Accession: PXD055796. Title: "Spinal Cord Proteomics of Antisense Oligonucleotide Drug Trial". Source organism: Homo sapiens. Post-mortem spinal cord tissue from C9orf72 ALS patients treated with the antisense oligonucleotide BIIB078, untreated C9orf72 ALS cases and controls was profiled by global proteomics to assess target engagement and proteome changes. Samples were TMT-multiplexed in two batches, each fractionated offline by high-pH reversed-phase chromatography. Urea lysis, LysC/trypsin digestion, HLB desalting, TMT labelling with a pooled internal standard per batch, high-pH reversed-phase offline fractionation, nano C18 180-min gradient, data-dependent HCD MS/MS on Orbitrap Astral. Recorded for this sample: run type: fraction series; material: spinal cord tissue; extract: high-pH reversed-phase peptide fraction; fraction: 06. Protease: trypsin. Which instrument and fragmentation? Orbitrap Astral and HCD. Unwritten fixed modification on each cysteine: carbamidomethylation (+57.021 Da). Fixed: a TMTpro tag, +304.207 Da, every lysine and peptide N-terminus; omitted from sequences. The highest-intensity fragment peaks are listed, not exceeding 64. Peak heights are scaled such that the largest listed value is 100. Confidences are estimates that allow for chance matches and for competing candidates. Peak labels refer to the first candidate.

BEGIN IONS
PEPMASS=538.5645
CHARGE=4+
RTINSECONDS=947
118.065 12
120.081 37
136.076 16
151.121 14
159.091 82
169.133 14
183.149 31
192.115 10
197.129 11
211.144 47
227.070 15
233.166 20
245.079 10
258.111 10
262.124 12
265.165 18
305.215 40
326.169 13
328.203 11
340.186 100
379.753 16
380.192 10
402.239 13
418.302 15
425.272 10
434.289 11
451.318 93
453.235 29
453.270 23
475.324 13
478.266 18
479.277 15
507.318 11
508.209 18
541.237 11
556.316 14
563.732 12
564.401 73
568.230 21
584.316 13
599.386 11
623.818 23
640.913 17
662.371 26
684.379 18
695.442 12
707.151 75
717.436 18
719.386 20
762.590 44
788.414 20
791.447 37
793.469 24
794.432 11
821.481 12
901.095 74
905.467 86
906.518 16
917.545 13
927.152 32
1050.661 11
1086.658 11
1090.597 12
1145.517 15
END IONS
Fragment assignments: 451.318 is y1 +K | 564.401 is y2 +I | 695.442 is y3 +M | 1050.661 is y6 +LEI | 418.302 is b1 +L | 662.371 is b3 +DE | 719.386 is b4 +G | 905.467 is b5 +W | 434.289 is y1-NH3 | 340.186 is internal-PLE | 453.270 is internal-PLEI | 159.091 is immonium W | 305.215 is intact tag
Proposed sequence: LDEGWVPLEIMIK, 0.99
Monoisotopic mass: 2150.2306 Da | Precursor error: -0.8 ppm | Matched intensity: 37% | Organism: Homo sapiens | Stretches of unproven order: D2-E3, V6-P7, L8-I10